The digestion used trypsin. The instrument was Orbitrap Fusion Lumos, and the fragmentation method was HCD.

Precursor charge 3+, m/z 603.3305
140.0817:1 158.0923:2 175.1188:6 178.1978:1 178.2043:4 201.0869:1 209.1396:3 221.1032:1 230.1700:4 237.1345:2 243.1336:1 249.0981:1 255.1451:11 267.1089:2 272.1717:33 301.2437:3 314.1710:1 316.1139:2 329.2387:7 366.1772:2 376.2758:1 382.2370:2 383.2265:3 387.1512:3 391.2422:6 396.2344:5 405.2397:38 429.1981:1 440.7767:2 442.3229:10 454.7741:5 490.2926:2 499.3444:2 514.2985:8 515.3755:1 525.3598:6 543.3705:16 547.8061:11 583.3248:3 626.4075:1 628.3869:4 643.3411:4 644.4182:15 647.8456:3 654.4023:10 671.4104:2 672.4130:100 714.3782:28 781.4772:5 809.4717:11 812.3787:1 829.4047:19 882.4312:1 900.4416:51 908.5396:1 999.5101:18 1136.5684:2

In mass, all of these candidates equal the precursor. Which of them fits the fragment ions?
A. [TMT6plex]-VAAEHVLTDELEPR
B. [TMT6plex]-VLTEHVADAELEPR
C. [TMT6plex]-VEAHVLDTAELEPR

B

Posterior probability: 0.99
Matched peaks: 158.0923 y1-NH3, 175.1188 y1, 201.0869 int. AE, 209.1396 int. HV-CO, 230.1700 tag ion, 237.1345 int. HV, 243.1336 int. EL, 249.0981 int. EH-H2O, 255.1451 y2-NH3, 267.1089 int. EH, 272.1717 y2, 301.2437 a1, 314.1710 int. AEL, 316.1139 int. DAE, 329.2387 b1, 366.1772 int. EHV, 387.1512 int. ADAE, 396.2344 b5-H2O^2+, 405.2397 b5^2+, 429.1981 int. DAEL, 442.3229 b2, 454.7741 b6^2+, 490.2926 b7^2+, 514.2985 y4, 515.3755 a3, 525.3598 b3-H2O, 543.3705 b3, 547.8061 b8^2+, 583.3248 b9^2+, 643.3411 y5, 644.4182 a4, 647.8456 b10^2+, 654.4023 b4-H2O, 672.4130 b4, 714.3782 y6, 781.4772 a5, 809.4717 b5, 812.3787 y7-NH3, 829.4047 y7, 882.4312 y8-H2O, 900.4416 y8, 908.5396 b6, 999.5101 y9, 1136.5684 y10